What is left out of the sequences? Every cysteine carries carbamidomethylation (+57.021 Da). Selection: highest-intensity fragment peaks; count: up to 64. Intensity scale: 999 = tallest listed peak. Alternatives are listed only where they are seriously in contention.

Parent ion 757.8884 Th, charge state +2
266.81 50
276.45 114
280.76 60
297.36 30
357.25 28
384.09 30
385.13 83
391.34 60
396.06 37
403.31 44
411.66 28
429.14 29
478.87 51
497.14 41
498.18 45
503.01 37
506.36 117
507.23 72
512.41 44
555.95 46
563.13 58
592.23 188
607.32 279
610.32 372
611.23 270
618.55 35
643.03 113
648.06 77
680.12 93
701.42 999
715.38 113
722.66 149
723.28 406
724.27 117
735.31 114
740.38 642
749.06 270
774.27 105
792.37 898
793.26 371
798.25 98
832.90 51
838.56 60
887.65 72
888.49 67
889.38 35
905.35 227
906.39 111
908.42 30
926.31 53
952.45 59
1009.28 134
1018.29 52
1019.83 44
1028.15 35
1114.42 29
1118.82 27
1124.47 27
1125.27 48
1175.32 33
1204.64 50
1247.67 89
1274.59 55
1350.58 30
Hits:
- (+26.02)-EIDLLLGQTDDTR 0.85
PTMs: an acetaldehyde adduct on the N-terminus
Share of listed intensity explained: 47%
Bond coverage: 9 of 12
Protein match: U5 small nuclear ribonucleoprotein 200 kDa helicase (SNRNP200, O75643)
Position in protein: 156-168
Order not fixed by the main ion series: E1-D3, T12-R13
Peaks accounted for:
266.81 50 = unknown
276.45 114 = y2+
280.76 60 = unknown
297.36 30 = unknown
357.25 28 = unknown
384.09 30 = b3+
385.13 83 = unknown
391.34 60 = y3+
396.06 37 = unknown
403.31 44 = unknown
411.66 28 = unknown
429.14 29 = unknown
478.87 51 = unknown
497.14 41 = b4+
498.18 45 = unknown
503.01 37 = unknown
506.36 117 = y4+
507.23 72 = unknown
512.41 44 = unknown
555.95 46 = unknown
563.13 58 = unknown
592.23 188 = b5-H2O+
607.32 279 = y5+
610.32 372 = b5+
611.23 270 = unknown
618.55 35 = unknown
643.03 113 = unknown
648.06 77 = unknown
680.12 93 = unknown
701.42 999 = unknown
715.38 113 = unknown
722.66 149 = unknown
723.28 406 = b6+
724.27 117 = b6+ iso1
735.31 114 = y6+
740.38 642 = unknown
749.06 270 = parent-H2O++
774.27 105 = y7-H2O+
792.37 898 = y7+
793.26 371 = y7+ iso1
798.25 98 = unknown
832.90 51 = unknown
838.56 60 = unknown
887.65 72 = unknown
888.49 67 = unknown
889.38 35 = unknown
905.35 227 = y8+
906.39 111 = y8+ iso1
908.42 30 = b8+
926.31 53 = unknown
952.45 59 = unknown
1009.28 134 = unknown
1018.29 52 = unknown
1019.83 44 = unknown
1028.15 35 = unknown
1114.42 29 = unknown
1118.82 27 = unknown
1124.47 27 = b10+
1125.27 48 = unknown
1175.32 33 = unknown
1204.64 50 = unknown
1247.67 89 = unknown
1274.59 55 = unknown
1350.58 30 = unknown

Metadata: The sample was taken from Homo sapiens. Experimental condition: strain: MCF-7; material: cells; extract: immunoprecipitate, in-gel trypsin digest. Protease: trypsin. Fragment m/z values are accurate only to about 0.5.